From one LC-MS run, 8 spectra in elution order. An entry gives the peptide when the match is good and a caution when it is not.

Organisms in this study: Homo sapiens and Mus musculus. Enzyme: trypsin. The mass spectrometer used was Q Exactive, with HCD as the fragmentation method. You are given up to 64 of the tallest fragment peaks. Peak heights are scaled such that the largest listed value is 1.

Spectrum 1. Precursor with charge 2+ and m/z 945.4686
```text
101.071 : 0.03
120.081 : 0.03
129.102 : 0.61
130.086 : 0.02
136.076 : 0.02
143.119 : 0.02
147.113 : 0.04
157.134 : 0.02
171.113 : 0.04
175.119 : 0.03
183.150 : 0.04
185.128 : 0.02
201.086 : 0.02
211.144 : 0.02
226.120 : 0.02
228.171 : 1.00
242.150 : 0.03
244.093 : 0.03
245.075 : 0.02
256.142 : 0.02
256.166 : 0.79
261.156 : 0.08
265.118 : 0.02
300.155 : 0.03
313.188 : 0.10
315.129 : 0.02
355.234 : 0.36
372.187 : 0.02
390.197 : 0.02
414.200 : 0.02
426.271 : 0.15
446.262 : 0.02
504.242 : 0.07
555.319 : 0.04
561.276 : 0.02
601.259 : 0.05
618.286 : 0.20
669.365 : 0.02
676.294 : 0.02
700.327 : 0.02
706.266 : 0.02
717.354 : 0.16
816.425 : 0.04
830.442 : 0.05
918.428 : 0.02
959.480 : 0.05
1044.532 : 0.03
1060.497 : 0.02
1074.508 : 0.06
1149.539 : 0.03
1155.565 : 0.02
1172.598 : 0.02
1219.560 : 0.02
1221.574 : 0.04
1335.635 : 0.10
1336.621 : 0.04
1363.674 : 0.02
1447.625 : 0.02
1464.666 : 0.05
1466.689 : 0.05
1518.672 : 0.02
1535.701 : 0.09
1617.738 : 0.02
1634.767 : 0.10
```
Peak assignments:
- immonium F, 120.081
- a1, 129.102
- y1-NH3, 130.086
- int(VA-CO), 143.119
- y1, 147.113
- int(VA), 171.113
- int(AE), 201.086
- a2, 228.171
- int(EN), 244.093
- int(DE), 245.075
- b2, 256.166
- y2, 261.156
- int(VAE), 300.155
- int(AEN), 315.129
- b3, 355.234
- y3-H2O, 372.187
- y3, 390.197
- int(VAEN), 414.200
- b4, 426.271
- y4, 504.242
- b5, 555.319
- y5-NH3, 601.259
- y5, 618.286
- y6-NH3, 700.327
- y6, 717.354
- b7, 816.425
- y7, 830.442
- y8, 959.480
- b9, 1060.497
- y9, 1074.508
- b10-H2O, 1155.565
- y10, 1221.574
- y12-NH3, 1447.625
- y12, 1464.666
- y13-NH3, 1518.672
- y13, 1535.701
- y14-NH3, 1617.738
- y14, 1634.767
Best match: (cam)-VVVAENFDEIVNNENK
Posterior probability: 75%

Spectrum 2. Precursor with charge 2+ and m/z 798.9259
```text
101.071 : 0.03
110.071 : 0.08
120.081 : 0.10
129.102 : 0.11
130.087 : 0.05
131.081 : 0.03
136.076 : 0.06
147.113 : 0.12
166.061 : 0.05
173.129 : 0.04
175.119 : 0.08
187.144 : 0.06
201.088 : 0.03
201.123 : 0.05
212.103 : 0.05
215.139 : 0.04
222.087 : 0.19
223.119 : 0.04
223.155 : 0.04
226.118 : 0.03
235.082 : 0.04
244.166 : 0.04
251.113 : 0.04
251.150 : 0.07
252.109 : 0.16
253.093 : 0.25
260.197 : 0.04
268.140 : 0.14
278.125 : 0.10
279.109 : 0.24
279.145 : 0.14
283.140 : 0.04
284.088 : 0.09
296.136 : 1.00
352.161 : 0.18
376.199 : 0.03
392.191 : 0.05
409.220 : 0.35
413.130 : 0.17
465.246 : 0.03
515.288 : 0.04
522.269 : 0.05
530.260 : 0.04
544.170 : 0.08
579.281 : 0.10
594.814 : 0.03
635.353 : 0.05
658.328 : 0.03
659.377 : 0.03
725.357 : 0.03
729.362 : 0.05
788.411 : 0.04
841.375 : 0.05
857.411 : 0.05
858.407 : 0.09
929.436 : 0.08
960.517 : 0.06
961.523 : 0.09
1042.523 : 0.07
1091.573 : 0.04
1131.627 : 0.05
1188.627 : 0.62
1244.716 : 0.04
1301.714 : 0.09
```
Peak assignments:
- immonium Q, 101.071
- immonium H, 110.071
- immonium F, 120.081
- y1-H2O, 129.102
- y1-NH3, 130.087
- a1, 131.081
- y1, 147.113
- int(AE), 201.088
- int(HL-CO), 223.155
- int(HL), 251.150
- y2, 260.197
- a2, 268.140
- b2-H2O, 278.125
- b2, 296.136
- b3, 409.220
- int(PGFVE), 530.260
- y11²⁺, 594.814
- y6, 659.377
- y7, 788.411
- y10, 1091.573
- y11, 1188.627
- y12, 1301.714
Best match: (cam)-THLPGFVEQAEALK
Posterior probability: 60%
Alternatives: TH(cam)LPGFVEQAEALK - 15%

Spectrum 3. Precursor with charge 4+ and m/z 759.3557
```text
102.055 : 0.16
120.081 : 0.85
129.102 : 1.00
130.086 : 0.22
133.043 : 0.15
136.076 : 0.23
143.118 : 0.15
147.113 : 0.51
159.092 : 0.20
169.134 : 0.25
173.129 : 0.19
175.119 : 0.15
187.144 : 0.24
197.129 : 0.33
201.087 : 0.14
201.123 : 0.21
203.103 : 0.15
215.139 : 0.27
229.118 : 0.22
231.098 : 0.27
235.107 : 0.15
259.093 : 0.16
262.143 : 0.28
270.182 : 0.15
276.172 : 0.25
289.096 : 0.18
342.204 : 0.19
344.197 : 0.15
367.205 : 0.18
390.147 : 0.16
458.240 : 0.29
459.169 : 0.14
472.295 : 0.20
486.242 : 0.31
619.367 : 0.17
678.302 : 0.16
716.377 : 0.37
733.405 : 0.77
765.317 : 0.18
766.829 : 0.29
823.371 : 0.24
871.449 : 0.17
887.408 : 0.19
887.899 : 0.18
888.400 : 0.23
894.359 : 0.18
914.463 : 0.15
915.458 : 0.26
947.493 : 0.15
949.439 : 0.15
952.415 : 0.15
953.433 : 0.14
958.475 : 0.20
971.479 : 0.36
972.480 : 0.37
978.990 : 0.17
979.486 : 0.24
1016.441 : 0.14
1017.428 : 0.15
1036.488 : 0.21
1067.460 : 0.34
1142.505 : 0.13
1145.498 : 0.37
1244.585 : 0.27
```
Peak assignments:
- immonium E, 102.055
- immonium F, 120.081
- y1-H2O, 129.102
- y1-NH3, 130.086
- immonium C(cam), 133.043
- y1, 147.113
- y2, 262.143
- b2, 276.172
- int(FPV), 344.197
- b6²⁺, 367.205
- int(PVFN), 458.240
- b4, 472.295
- b5, 619.367
- y17³⁺, 678.302
- b6-NH3, 716.377
- b6, 733.405
- y13²⁺, 766.829
- y14²⁺, 823.371
- y8, 887.408
- y15²⁺, 887.899
- y15²⁺+i, 888.400
- y16²⁺, 952.415
- y9, 1016.441
- y18²⁺, 1067.460
- y20-H2O²⁺, 1142.505
- y10, 1145.498
- y11, 1244.585
Best match: KFPVFNPATEEELC(cam)QVEEGDKED(-h2o)VDK
Posterior probability: 35%
Alternatives: KFPVFNPATEEELC(cam)QVEEGD(-h2o)KEDVDK - 35%; KFPVFNPATEEELC(cam)QVEEGDKE(-h2o)DVDK - 10%; KFPVFNPATEEELC(cam)QVEEGDKEDVD(-h2o)K - 5%
Source protein: Aldehyde dehydrogenase 1A1 (ALDH1A1, P00352)

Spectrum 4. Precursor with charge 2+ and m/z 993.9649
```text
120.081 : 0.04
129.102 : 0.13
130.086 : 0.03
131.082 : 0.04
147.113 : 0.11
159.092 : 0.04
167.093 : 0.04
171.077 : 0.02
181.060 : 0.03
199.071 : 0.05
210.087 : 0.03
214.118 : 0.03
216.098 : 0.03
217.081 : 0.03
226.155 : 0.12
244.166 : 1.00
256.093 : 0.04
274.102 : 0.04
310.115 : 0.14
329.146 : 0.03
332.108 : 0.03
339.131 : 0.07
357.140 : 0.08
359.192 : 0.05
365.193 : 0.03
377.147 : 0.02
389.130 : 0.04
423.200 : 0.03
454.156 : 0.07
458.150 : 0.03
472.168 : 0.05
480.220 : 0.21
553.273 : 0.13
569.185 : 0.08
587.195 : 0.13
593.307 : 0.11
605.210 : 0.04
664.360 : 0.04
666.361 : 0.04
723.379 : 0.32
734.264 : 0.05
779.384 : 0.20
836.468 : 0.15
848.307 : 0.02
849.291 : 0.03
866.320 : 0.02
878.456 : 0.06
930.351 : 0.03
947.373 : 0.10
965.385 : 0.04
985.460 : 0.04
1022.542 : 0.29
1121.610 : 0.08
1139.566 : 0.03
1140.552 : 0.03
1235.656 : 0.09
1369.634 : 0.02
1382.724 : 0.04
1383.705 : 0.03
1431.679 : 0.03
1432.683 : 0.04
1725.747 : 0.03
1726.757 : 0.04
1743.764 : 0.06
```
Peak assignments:
- immonium F, 120.081
- y1-H2O, 129.102
- y1-NH3, 130.086
- y1, 147.113
- immonium W, 159.092
- b2-H2O, 199.071
- int(NV), 214.118
- b2, 217.081
- y2-H2O, 226.155
- y2, 244.166
- b3-H2O, 256.093
- b3, 274.102
- int(H(cam)D), 310.115
- int(TDD), 332.108
- b4-H2O, 357.140
- y3, 359.192
- int(GLH(cam)), 365.193
- int(DFN), 377.147
- int(GTDD), 389.130
- int(LH(cam)D), 423.200
- b5-H2O, 472.168
- int(GLH(cam)D), 480.220
- y4, 553.273
- b6-H2O, 587.195
- b6, 605.210
- y5, 666.361
- y6, 723.379
- b7-H2O, 734.264
- y7, 836.468
- b8-H2O, 848.307
- b8-NH3, 849.291
- b8, 866.320
- b9-H2O, 947.373
- b9, 965.385
- precursor-NH3²⁺, 985.460
- y8, 1022.542
- y9, 1121.610
- y10, 1235.656
- y11, 1382.724
- b15-H2O, 1725.747
- b15-H2O+i, 1726.757
- b15, 1743.764
Best match: ESGTDDFNVWIGLH(cam)DPK
Posterior probability: 90%
Theoretical neutral mass: 1985.9119 Da | Precursor error: +1.7 ppm | Source protein: Lithostathine-1-alpha (REG1A, P05451)

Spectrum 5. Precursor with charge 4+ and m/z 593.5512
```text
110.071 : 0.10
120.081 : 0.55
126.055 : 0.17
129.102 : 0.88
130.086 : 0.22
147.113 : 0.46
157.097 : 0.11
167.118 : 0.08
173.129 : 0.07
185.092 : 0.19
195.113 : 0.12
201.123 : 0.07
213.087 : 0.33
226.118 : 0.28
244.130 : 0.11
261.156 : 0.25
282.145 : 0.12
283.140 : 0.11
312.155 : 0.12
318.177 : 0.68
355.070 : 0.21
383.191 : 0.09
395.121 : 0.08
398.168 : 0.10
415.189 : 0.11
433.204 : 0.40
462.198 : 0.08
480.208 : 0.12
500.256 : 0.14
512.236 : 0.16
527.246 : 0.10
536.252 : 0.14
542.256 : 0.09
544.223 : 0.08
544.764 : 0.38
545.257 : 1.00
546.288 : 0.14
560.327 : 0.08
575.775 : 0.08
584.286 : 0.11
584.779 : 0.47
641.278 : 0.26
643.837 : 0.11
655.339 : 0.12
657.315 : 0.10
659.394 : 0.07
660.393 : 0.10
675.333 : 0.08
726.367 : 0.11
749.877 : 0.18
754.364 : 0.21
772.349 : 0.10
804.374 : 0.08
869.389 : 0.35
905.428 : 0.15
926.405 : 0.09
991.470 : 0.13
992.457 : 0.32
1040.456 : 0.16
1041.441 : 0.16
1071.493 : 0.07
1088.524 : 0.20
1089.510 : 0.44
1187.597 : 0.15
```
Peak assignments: no ion series assigned
Best match: unassigned

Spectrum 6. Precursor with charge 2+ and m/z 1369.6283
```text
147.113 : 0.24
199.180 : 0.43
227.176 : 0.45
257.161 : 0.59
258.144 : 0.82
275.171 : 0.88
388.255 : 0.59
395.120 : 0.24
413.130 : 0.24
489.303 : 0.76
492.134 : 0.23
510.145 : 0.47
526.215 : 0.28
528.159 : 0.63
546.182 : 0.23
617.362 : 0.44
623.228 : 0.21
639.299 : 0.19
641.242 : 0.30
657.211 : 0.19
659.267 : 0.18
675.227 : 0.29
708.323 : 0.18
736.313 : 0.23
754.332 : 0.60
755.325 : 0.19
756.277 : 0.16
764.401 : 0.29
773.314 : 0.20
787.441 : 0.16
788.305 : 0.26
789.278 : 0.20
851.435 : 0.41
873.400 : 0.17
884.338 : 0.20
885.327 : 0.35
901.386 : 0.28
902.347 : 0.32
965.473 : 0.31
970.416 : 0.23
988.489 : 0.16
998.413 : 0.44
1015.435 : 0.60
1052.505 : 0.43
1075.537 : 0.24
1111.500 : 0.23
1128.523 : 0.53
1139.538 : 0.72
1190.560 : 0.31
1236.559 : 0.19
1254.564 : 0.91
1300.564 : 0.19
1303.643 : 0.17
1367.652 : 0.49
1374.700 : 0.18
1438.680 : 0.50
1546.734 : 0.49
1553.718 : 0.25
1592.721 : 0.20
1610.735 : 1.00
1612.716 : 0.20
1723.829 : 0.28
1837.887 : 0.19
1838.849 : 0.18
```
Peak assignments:
- y1, 147.113
- a2, 199.180
- b2, 227.176
- y2-H2O, 257.161
- y2-NH3, 258.144
- y2, 275.171
- y3, 388.255
- int(ED(-h2o)GE), 413.130
- y4, 489.303
- y5, 617.362
- b6, 639.299
- b7-H2O, 736.313
- b7, 754.332
- y6, 764.401
- y7, 851.435
- y8, 965.473
- b9-NH3, 998.413
- b9, 1015.435
- y9, 1052.505
- y10-CH4SO, 1075.537
- b10-NH3, 1111.500
- b10, 1128.523
- y10, 1139.538
- y11-CH4SO, 1190.560
- y11-H2O, 1236.559
- y11, 1254.564
- b12, 1300.564
- y12-CH4SO, 1303.643
- y12, 1367.652
- y13, 1438.680
- y15-CH4SO, 1546.734
- y14, 1553.718
- y15-H2O, 1592.721
- y15, 1610.735
- y16, 1723.829
Best match: LLED(-h2o)GEDFNLGDALDSSNSM(ox)QTIQK
Posterior probability: 45%
Alternatives: LLEDGED(-h2o)FNLGDALDSSNSM(ox)QTIQK - 20%; LLEDGE(-h2o)DFNLGDALDSSNSM(ox)QTIQK - 10%; LLE(-h2o)DGEDFNLGDALDSSNSM(ox)QTIQK - 10%
Source protein: Keratin, type I cytoskeletal 18 (KRT18, P05783)

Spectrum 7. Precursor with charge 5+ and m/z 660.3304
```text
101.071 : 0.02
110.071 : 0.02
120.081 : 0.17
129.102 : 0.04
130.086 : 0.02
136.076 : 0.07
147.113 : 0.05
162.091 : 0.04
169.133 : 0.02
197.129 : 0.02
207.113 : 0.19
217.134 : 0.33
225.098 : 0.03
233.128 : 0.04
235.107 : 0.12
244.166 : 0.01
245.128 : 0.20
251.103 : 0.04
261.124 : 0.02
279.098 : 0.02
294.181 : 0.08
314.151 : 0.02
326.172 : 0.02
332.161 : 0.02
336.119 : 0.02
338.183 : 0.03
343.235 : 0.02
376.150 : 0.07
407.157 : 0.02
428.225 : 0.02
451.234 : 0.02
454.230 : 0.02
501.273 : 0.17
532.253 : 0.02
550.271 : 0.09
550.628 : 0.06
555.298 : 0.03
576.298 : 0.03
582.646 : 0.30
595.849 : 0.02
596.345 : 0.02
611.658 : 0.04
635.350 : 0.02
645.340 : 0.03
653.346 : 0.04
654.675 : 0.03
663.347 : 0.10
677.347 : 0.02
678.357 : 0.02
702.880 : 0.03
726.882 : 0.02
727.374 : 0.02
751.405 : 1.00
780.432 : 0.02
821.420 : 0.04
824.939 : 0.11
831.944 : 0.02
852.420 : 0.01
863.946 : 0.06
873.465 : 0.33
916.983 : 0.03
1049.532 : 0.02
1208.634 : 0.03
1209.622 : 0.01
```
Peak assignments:
- immonium Q, 101.071
- immonium H, 110.071
- y1-H2O, 129.102
- y1-NH3, 130.086
- immonium Y, 136.076
- y1, 147.113
- b2, 225.098
- b3, 338.183
- y3, 428.225
- b5-H2O, 532.253
- y14³⁺, 576.298
- a6, 635.350
- b6-H2O, 645.340
- b6, 663.347
- y14-CH4SO²⁺, 831.944
- y14²⁺, 863.946
- y8-NH3, 1049.532
Best match: HSLPDLPYDYGALEPHINAQIM(ox)QLHH(cam)SK
Posterior probability: 25%
Alternatives: HSLPDLPYDYGALEP(ox)HINAQIMQLHH(cam)SK - 5%

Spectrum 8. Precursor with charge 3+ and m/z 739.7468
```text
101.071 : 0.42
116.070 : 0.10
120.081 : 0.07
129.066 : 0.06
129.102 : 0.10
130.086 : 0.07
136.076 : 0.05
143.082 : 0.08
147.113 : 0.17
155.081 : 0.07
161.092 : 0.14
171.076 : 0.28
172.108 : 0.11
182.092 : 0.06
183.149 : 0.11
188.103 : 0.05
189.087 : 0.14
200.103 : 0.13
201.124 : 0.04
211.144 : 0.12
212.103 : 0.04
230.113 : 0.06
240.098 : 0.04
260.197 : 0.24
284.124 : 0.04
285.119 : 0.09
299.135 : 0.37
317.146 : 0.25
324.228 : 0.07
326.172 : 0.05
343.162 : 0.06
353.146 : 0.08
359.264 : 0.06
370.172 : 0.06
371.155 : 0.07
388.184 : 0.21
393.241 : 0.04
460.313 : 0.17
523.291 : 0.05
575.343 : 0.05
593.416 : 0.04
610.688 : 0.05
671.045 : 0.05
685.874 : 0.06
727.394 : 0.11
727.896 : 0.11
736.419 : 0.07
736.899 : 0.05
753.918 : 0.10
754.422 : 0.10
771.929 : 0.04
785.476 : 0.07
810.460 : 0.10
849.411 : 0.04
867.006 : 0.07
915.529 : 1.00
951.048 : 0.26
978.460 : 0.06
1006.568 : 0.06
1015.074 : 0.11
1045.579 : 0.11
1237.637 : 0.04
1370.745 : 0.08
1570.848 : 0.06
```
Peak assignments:
- immonium Q, 101.071
- y1-H2O, 129.102
- y1-NH3, 130.086
- y1, 147.113
- a2, 161.092
- b2-H2O, 171.076
- int(QA-CO), 172.108
- int(PL-CO), 183.149
- b2, 189.087
- int(QA), 200.103
- int(TV), 201.124
- int(PL), 211.144
- int(NP), 212.103
- int(TQ), 230.113
- y2, 260.197
- b3-H2O, 299.135
- b3, 317.146
- int(PLI), 324.228
- int(PLD), 326.172
- y3, 359.264
- b4-H2O, 370.172
- b4-NH3, 371.155
- b4, 388.184
- y7²⁺, 393.241
- y4, 460.313
- y5, 575.343
- int(PLIIR), 593.416
- y14²⁺, 753.918
- y14²⁺+i, 754.422
- y7, 785.476
- y15²⁺, 810.460
- y16²⁺, 867.006
- y17²⁺, 915.529
- y18²⁺, 951.048
- y19-NH3²⁺, 1006.568
- y19²⁺, 1015.074
- y12, 1237.637
Best match: STQAPLIIRPD(-h2o)SGNPLDTVLK
Posterior probability: 65%
Alternatives: STQAPLIIRPDS(-h2o)GNPLDTVLK - 20%
Source protein: Nicotinamide phosphoribosyltransferase (NAMPT, P43490)